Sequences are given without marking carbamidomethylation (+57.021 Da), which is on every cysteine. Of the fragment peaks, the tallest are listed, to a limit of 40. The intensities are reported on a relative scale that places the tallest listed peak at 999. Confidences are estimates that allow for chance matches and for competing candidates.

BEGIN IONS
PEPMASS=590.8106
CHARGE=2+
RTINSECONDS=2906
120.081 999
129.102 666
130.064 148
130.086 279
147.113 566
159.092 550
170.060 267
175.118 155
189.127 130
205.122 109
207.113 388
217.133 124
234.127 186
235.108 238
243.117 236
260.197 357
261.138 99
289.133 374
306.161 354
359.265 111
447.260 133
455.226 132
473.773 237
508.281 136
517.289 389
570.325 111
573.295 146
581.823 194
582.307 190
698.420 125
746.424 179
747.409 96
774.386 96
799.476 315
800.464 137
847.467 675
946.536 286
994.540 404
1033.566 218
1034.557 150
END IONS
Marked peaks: 147.113 y1; 260.197 y2; 359.265 y3; 746.424 y6; 847.467 y7; 994.540 y8; 129.102 y1-H2O; 130.086 y1-NH3; 306.161 a2; 120.081 Imm-F; 159.092 Imm-W
Best match: WFTNSWVLK [0.99]
Modifications: none
Chemical formula: C59H81N13O13
Calculated mass: 1179.6077 Da
Matched intensity: 48%
Order not fixed by the main ion series: N4-W6

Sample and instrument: The sample: run type: standard. Precursors were fragmented using HCD. The peptides are synthetic standards.